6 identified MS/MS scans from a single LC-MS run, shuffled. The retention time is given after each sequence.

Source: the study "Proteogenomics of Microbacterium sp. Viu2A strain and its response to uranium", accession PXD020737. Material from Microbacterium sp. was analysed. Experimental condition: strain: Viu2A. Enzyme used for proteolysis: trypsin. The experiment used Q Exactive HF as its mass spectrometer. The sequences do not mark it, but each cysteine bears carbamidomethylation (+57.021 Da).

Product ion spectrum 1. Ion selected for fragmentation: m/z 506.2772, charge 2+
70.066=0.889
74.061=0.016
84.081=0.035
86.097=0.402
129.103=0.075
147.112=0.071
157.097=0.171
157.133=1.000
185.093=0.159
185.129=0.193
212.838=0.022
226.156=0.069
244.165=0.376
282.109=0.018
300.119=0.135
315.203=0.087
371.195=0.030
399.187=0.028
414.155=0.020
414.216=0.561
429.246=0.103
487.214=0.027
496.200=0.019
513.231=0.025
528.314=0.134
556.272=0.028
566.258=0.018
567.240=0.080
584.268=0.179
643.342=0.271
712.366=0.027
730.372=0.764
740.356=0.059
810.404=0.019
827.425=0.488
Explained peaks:
147.11  y1
244.17  y2
315.20  y3
429.25  y4
528.31  y5
643.34  y6
730.37  y7
827.43  y8
414.22  y8²⁺
185.13  b2
129.10  y1-H2O
226.16  y2-H2O
712.37  y7-H2O
810.40  y8-NH3
157.13  a2
157.10  internal-PS-CO
185.09  internal-PS
282.11  internal-PSD-H2O
300.12  internal-PSD
399.19  internal-PSDV
513.23  internal-PSDVN
584.27  internal-PSDVNA
70.07  Imm-P
84.08  Imm-K-NH3
86.10  Imm-L/I
Candidate: ALPSDVNAPK (0.99)
RT (min): 31.9

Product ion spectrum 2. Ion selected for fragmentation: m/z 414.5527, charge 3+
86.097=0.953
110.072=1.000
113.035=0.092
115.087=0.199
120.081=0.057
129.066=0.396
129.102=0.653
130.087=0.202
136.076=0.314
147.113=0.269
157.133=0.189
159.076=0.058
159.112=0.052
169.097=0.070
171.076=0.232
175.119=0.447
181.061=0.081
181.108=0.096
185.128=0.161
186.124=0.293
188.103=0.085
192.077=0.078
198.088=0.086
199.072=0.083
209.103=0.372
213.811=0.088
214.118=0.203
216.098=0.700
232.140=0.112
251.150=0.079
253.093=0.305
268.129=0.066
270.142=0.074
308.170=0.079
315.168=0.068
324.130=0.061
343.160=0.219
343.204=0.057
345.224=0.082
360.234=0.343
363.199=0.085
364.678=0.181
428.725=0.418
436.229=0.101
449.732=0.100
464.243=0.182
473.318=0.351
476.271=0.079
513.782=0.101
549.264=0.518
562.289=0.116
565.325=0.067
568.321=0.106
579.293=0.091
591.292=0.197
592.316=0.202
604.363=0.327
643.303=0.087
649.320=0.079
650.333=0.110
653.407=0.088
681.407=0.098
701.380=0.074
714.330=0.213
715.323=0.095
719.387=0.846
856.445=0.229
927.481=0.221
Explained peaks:
147.11  y1
360.23  y3
473.32  y4
604.36  y5
719.39  y6
856.45  y7
428.73  y7²⁺
927.48  y8
464.24  y8²⁺
513.78  y9²⁺
216.10  b2
315.17  b3
129.10  y1-H2O
130.09  y1-NH3
343.20  y3-NH3
701.38  y6-H2O
562.29  y10-NH3²⁺
198.09  b2-H2O
199.07  b2-NH3
188.10  a2
181.11  internal-AH-CO
186.12  internal-NV-CO
209.10  internal-AH
214.12  internal-NV
253.09  internal-HD
308.17  internal-VAH
324.13  internal-AHD
86.10  Imm-L/I
110.07  Imm-H
Candidate: TNVAHDMLGRK (0.99)
Probable second peptide in the scan: HIAGGVGVGESTR, charge 3, m/z 413.89; its peaks: y1 175.12, b2 251.15, y3 363.20, b5 436.23, y5 549.26, b7 592.32
RT (min): 22.3

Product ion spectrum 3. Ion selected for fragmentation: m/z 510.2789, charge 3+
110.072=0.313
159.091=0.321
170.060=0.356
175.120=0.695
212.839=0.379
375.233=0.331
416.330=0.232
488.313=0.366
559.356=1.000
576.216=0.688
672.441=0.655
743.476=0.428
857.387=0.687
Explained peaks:
175.12  y1
375.23  y3
488.31  y4
559.36  y5
672.44  y6
743.48  y7
576.22  b5
857.39  b8
110.07  Imm-H
Candidate: HHEDGPIALAILSR (0.99)
RT (min): 77.4

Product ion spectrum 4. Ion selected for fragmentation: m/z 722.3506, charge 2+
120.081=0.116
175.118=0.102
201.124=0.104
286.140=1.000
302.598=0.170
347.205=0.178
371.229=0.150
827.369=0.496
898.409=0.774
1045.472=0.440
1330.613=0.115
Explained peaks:
175.12  y1
347.21  y3
827.37  y7
898.41  y8
1045.47  y9
1330.61  y12
286.14  b3
120.08  Imm-F
Candidate: IGDLFASFMDTAR (0.99)
RT (min): 115.6

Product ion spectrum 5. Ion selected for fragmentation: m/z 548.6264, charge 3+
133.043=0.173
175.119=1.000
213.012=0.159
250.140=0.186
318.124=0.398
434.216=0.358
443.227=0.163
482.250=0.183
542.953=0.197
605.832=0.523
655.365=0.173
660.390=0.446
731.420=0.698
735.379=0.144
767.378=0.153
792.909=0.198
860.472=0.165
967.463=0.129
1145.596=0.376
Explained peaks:
175.12  y1
434.22  y3
660.39  y5
731.42  y6
860.47  y7
1145.60  y10
250.14  b4²⁺
605.83  b11²⁺
655.37  b12²⁺
735.38  b13²⁺
318.12  y2-NH3
482.25  b4-NH3
767.38  b7-NH3
967.46  b9-NH3
542.95  precursor-NH3³⁺
133.04  Imm-C(cam)
Candidate: REGRPSTEAILVCR (0.99)
RT (min): 38.7

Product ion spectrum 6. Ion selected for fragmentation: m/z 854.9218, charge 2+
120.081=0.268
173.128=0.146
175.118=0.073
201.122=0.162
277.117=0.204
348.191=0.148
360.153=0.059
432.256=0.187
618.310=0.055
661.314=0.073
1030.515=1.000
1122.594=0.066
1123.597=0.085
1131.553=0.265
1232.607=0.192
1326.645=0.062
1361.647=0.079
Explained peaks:
175.12  y1
432.26  y3
618.31  y5
1030.52  y9
1131.55  y10
1232.61  y11
1361.65  y12
201.12  b2
348.19  b3
661.31  b6-H2O
173.13  a2
277.12  internal-FE
120.08  Imm-F
Candidate: SLFETTPLSDADKER (0.99)
RT (min): 64.8